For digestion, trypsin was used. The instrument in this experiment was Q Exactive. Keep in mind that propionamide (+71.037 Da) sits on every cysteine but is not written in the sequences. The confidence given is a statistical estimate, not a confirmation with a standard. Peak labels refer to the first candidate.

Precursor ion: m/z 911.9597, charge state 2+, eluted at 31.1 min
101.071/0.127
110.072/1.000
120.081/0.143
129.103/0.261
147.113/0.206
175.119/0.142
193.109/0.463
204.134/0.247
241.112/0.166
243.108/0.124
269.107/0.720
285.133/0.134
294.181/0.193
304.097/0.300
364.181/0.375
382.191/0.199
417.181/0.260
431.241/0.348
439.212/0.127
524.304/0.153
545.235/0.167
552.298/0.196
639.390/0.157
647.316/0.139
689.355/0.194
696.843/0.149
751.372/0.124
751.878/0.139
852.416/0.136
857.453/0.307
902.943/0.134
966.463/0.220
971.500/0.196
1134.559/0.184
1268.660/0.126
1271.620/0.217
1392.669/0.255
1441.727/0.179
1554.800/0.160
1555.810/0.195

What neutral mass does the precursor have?
Multiplying (m/z − 1.00728) by 2 gives a neutral mass of 1821.905 Da.

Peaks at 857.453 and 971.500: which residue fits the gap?
Measured gap 114.047 versus residue mass 114.043: a match to asparagine (N).

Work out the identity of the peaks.
147.113: y1, 294.181: y2, 431.241: y3, 647.316: y5, 857.453: y7, 971.500: y8, 1134.559: y9, 1271.620: y10, 1441.727: y12, 1554.800: y13, 269.107: b2, 382.191: b3, 439.212: b4, 552.298: b5, 689.355: b6, 852.416: b7, 966.463: b8, 1392.669: b12, 696.843: b12^2, 129.103: y1-H2O, 364.181: b3-H2O, 241.112: a2, 524.304: a5, 285.133: internal HF, 110.072: imm H, 120.081: imm F, 1555.810: y13 isotope

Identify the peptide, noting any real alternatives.
- HMIGLHYNPITDHFK 0.99

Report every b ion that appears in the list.
b2, b3, b4, b5, b6, b7, b8 and b12.

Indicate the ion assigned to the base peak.
Peak at m/z 110.072, assigned imm H: the immonium ion of histidine.

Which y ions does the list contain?
y1, y2, y3, y5, y7, y8, y9, y10, y12 and y13.